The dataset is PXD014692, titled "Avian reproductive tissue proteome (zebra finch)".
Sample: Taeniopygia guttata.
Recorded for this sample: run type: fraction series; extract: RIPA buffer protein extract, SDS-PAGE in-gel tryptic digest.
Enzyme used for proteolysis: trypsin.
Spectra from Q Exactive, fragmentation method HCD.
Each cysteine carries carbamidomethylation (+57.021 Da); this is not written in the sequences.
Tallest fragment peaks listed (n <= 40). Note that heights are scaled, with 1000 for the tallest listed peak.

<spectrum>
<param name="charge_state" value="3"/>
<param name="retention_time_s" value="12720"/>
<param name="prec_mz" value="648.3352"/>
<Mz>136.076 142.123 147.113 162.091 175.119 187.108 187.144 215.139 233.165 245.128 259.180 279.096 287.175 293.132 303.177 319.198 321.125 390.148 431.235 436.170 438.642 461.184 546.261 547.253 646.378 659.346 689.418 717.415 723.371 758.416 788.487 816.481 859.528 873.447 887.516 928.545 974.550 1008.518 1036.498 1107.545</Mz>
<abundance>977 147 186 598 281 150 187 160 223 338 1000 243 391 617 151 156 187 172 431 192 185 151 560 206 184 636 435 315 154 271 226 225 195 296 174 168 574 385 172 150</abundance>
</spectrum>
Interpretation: ITFVDFLAYDVLDQQR (confident)
Modifications: none; Elemental formula: C90H135N21O27; Precursor mass error: +0.1 ppm; Bond coverage: 11 of 15; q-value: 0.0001; Precursor neutral mass: 1941.984 Da; Order taken from the database: I1-T2, F3-F6
Assignments: {"Y immonium": 136.076, "y1": 175.119, "a2": 187.144, "b2": 215.139, "y2": 303.177, "y3": 431.235, "y4": 546.261, "y5": 659.346, "b6": 723.371, "y6": 758.416, "y7": 873.447, "y8": 1036.498, "y9": 1107.545}
Likely also present: EYSPEVHSAVDKFMSAVASVLAEK, 4+, precursor 649.32. Ions: y1 147.113, y6 646.378, y7 717.415, y8 816.481, y9 887.516, y10 974.550